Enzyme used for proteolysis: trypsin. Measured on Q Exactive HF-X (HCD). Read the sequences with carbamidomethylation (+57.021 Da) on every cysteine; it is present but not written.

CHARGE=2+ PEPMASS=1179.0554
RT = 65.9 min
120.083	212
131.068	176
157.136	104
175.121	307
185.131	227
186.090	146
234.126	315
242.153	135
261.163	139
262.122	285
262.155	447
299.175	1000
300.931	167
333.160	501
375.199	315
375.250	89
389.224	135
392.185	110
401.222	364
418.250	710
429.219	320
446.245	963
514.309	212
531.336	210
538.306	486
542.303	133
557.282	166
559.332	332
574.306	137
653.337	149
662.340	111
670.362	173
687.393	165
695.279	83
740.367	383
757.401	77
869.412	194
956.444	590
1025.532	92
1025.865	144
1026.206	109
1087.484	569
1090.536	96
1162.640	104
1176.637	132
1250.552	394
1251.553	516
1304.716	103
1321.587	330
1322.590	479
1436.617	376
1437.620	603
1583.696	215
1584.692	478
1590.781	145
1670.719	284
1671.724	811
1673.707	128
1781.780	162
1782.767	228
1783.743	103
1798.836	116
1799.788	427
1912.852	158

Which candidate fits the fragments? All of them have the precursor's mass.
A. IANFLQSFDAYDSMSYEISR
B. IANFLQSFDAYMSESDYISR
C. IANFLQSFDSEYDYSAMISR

Answer: B

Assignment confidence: 99%
Interpreted peaks: 175.121 -> y1; 262.155 -> y2; 538.306 -> y4; 653.337 -> y5; 740.367 -> y6; 869.412 -> y7; 956.444 -> y8; 1087.484 -> y9; 1250.552 -> y10; 1321.587 -> y11; 1436.617 -> y12; 1583.696 -> y13; 1670.719 -> y14; 185.131 -> b2; 299.175 -> b3; 446.245 -> b4; 559.332 -> b5; 687.393 -> b6; 429.219 -> b4-NH3; 542.303 -> b5-NH3; 670.362 -> b6-NH3; 757.401 -> b7-NH3; 1090.536 -> b10-NH3; 157.136 -> a2; 418.250 -> a4; 531.336 -> a5; 186.090 -> int. AN; 234.126 -> int. NF-CO; 242.153 -> int. LQ; 261.163 -> int. FL; 262.122 -> int. NF; 333.160 -> int. ANF; 389.224 -> int. FLQ; 392.185 -> int. DYI; 120.083 -> F immonium; 1251.553 -> y10 iso1; 1322.590 -> y11 iso1; 1437.620 -> y12 iso1